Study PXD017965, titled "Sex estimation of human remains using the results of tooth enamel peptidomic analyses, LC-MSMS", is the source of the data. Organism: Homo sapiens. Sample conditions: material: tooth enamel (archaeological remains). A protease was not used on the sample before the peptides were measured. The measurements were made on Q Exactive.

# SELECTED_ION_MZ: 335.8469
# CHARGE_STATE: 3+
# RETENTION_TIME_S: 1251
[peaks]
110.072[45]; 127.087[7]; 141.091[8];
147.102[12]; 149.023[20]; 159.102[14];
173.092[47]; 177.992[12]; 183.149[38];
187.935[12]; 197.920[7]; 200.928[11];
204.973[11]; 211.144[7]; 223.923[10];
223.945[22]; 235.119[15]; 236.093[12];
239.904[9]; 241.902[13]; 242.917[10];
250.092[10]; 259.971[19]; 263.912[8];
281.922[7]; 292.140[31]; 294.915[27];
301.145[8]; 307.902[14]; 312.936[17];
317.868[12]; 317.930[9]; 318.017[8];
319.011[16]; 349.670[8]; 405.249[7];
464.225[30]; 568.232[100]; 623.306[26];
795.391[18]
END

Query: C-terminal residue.
It is glycine (G).

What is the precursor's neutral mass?
1004.519 Da = 3 × (m/z − 1.00728).

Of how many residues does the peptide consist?
Number of residues: 10.

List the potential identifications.
PLPPHPGHPG (confident, 99%)

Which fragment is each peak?
173.092 y_2 | 464.225 y_5 | 301.145 y_6++ | 349.670 y_7++ | 795.391 y_8 | 211.144 b_2 | 405.249 b_4 | 292.140 y_3-H2O | 183.149 a_2 | 623.306 int(PPHPGH) | 110.072 imm. H

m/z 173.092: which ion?
The signal at m/z 173.092 corresponds to y_2, namely the last 2 residues (PG), charge 1+.

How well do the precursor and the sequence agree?
The computed m/z is 335.8470; the error is therefore -0.3 ppm.

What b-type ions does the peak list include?
b2 and b4.

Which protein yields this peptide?
Amelogenin, X isoform (AMELX, Q99217), residues 18 to 27; number of other genes with the same peptide: 1.